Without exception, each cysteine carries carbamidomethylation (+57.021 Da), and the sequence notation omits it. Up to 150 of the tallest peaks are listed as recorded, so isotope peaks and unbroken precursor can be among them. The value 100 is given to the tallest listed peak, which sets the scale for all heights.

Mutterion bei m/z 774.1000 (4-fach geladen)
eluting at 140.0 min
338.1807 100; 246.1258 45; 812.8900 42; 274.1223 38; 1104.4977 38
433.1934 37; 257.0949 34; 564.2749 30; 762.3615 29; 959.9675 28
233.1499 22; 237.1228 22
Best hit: LCTNNFHCQFFTYATSAFYRPEYR
Certainty: very likely
PTMs: only the fixed ones
Theoretical neutral mass: 3092.3698 Da
Matched intensity: 67%
Cleavages seen: 6 of 23
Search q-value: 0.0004
Neutral mass: 3092.371 Da
Order taken from the database: L1-C2, T3-Q9, Y13-R20, P21-E22, Y23-R24
Ions assigned: 246.13: a2, 274.12: b2, 338.18: y2, 564.27: y4, 762.36: y12^2, 812.89: y13^2, 959.97: y15^2

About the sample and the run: Protease: trypsin. Source instrument: Q Exactive Plus.